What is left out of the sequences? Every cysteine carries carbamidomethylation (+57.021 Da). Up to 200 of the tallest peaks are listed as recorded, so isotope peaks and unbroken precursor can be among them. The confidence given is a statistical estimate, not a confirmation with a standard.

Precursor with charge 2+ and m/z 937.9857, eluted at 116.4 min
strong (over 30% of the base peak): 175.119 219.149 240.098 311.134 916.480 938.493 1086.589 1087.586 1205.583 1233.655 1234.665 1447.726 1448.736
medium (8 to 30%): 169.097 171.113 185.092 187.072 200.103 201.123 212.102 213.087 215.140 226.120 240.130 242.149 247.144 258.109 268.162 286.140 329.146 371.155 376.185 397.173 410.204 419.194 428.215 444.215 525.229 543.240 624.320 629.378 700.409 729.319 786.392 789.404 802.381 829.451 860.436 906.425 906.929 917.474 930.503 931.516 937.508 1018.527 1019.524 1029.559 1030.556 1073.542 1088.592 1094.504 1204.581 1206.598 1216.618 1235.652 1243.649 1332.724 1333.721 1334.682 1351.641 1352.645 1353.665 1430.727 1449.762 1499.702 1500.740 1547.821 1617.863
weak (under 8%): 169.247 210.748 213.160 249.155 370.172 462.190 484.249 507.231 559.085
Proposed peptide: EQAVDVFGLSEAGAAAAIR (firm)
Formula: C81H131N23O28; Precursor error: +1.8 ppm; Bond coverage: 12 of 18; Protein match: Diadenosine tetraphosphate (Ap4A) hydrolase and other HIT family hydrolases (Rmet_0211, Q1LRX9)
Fragment annotation: int. AV = 171.113, y(1) = 175.119, int. QA = 200.103, int. LS = 201.123, b(2)-H2O = 240.098, b(2) = 258.109, int. AVD = 286.140, b(3)-H2O = 311.134, b(3) = 329.146, b(4)-H2O = 410.204, int. DVFG = 419.194, b(4) = 428.215, b(5)-H2O = 525.229, b(5) = 543.240, y(7) = 629.378, y(8) = 700.409, y(9) = 829.451, y(10) = 916.480, y(11) = 1029.559, y(11) M+1 = 1030.556, y(12) = 1086.589, y(12) M+1 = 1087.586, y(12) M+2 = 1088.592, y(13)-NH3 = 1216.618, y(13) = 1233.655, y(13) M+1 = 1234.665, y(14) = 1332.724, y(14) M+1 = 1333.721, y(15)-NH3 = 1430.727, b(16)-NH3 = 1499.702, y(17) = 1617.863
Likely also present: FVEFFGEGTASLTTPDR (2+), giving b(2) = 247.144, b(3) = 376.185, y(7) = 789.404, y(12) = 1204.581, y(13) = 1351.641

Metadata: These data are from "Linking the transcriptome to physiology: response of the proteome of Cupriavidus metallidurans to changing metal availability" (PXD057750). The biological material was derived from Cupriavidus metallidurans CH34. Experimental condition: medium: Tris-buffered mineral salt medium with sodium gluconate. Proteins were proteolysed with trypsin. Acquisition details: instrument Orbitrap Exploris 480, fragmentation HCD.